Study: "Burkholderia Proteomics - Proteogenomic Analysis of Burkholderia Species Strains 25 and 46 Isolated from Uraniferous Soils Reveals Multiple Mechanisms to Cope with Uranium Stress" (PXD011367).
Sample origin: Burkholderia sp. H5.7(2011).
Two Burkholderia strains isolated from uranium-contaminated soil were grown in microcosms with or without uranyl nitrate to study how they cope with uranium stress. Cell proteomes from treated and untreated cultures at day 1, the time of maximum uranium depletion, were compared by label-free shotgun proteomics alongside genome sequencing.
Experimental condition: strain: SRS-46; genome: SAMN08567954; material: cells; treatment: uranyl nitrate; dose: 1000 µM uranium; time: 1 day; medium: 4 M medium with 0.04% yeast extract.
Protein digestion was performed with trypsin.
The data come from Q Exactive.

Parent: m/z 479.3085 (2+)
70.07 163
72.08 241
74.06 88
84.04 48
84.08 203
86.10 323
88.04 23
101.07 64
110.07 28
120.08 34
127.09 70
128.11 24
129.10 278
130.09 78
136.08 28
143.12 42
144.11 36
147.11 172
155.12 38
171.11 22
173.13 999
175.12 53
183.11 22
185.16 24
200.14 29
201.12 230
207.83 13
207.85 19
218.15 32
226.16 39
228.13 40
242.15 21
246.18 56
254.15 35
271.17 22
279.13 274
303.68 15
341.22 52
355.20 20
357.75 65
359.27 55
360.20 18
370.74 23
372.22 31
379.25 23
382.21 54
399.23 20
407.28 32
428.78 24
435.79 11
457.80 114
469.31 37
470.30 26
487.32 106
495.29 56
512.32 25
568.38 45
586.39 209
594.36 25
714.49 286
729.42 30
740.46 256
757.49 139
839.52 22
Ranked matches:
* TVK(carb)VQLVK - 90%
Chemical formula: C43H80N12O12; Monoisotopic mass: 956.6019 Da; Matched intensity: 69%; Cleavages seen: 7 of 7; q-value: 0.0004; Precursor neutral mass: 956.602 Da; Order not shown by the fragments: none
Fragment assignments:
m/z 72.08: imm(V)
m/z 74.06: a1
m/z 84.04: imm(Q-NH3)
m/z 84.08: imm(K-NH3)
m/z 86.10: imm(L/I)
m/z 101.07: imm(Q)
m/z 129.10: y1-H2O
m/z 130.09: y1-NH3
m/z 147.11: y1
m/z 173.13: a2
m/z 183.11: b2-H2O
m/z 200.14: internal VQ-CO
m/z 201.12: b2
m/z 228.13: internal VQ
m/z 242.15: internal QL
m/z 246.18: y2
m/z 271.17: internal VK(carb)
m/z 341.22: internal VQL
m/z 355.20: b3-NH3
m/z 359.27: y3
m/z 370.74: y6-NH3++
m/z 372.22: b3
m/z 379.25: y6++
m/z 399.23: internal K(carb)VQ
m/z 428.78: y7++
m/z 469.31: y4-H2O
m/z 470.30: precursor-H2O++
m/z 487.32: y4
m/z 512.32: internal K(carb)VQL
m/z 586.39: y5
m/z 740.46: y6-NH3
m/z 757.49: y6